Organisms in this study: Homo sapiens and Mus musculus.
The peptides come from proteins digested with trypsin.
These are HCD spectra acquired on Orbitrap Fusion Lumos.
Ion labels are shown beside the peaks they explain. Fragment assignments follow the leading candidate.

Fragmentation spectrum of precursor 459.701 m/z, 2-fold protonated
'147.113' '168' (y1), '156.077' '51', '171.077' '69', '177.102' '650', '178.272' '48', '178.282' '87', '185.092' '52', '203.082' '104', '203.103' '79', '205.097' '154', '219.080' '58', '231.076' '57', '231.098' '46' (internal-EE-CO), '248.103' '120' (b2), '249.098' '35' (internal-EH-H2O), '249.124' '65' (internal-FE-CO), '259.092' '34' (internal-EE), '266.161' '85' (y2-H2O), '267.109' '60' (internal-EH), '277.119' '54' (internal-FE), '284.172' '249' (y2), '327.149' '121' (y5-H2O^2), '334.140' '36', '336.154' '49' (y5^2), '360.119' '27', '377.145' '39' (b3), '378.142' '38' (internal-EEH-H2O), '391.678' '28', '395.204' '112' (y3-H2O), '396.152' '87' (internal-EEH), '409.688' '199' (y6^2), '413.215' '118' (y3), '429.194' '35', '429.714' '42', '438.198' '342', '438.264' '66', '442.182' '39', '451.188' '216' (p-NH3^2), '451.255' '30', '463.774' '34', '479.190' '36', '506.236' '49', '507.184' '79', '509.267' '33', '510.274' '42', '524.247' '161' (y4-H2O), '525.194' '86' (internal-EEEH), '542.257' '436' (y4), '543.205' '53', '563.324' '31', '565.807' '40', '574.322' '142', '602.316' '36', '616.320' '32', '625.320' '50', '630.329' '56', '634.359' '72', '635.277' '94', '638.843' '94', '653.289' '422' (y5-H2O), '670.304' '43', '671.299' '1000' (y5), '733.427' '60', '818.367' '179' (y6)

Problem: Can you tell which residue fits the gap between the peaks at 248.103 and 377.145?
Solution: Taking the difference yields 129.042, in agreement with glutamate (E), residue mass 129.043.

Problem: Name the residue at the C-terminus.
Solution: Lysine [K].

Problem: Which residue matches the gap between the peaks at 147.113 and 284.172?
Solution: The spacing comes out at 137.059. That corresponds to histidine (H), residue mass 137.059.

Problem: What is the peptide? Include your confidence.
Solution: [Carbamyl]-GFEEEHK (confidence 0.85)